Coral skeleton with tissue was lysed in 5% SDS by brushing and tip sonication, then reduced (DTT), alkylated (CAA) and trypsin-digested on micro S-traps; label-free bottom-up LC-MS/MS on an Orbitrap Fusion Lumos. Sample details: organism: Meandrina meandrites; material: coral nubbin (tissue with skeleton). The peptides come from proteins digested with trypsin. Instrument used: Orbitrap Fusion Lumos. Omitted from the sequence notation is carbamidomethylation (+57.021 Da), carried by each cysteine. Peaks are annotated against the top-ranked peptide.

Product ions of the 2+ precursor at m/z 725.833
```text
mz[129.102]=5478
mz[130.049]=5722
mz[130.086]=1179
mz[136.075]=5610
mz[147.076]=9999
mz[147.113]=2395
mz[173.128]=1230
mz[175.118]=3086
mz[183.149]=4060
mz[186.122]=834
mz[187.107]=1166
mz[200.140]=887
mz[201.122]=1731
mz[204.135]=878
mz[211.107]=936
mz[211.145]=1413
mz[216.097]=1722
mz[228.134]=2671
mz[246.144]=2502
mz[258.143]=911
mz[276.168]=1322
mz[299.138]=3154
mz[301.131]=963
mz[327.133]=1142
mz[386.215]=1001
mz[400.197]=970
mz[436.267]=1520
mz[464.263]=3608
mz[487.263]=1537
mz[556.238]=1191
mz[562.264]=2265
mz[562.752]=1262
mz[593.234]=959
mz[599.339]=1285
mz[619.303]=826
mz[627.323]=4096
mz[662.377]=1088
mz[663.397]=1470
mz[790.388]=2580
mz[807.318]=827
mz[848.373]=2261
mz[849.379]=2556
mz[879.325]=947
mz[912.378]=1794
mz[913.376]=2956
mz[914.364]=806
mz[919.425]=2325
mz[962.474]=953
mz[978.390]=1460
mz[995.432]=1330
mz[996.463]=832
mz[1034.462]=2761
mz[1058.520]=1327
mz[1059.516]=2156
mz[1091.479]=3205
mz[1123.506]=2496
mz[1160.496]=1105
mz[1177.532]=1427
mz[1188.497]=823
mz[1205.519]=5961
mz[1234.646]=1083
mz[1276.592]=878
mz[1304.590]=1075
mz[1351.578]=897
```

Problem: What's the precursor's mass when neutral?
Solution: The expression (m/z − 1.00728) × 2 evaluates to 1449.651 Da.

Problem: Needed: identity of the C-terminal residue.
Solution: Glutamine, i.e. Q.

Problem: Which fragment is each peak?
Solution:
mz,ion
147.076,y1
1205.519,b10
130.049,y1-NH3
136.075,Imm-Y
627.323,b5
464.263,b4
1091.479,b9
299.138,internal-YY-CO
1034.462,b8
228.134,b2
790.388,b6
246.144,y2
919.425,b7
436.267,a4
1177.532,a10
327.133,internal-YY
1304.590,b11
400.197,internal-VHY
301.131,internal-HY
593.234,internal-HYYE
211.107,b2-NH3
1351.578,y11
200.140,a2
1276.592,a11
807.318,y7-NH3
1188.497,b10-NH3

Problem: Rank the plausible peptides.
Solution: VQVHYYEDGNVQ, 0.99

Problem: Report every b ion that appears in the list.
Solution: b2, b4, b5, b6, b7, b8, b9, b10 and b11.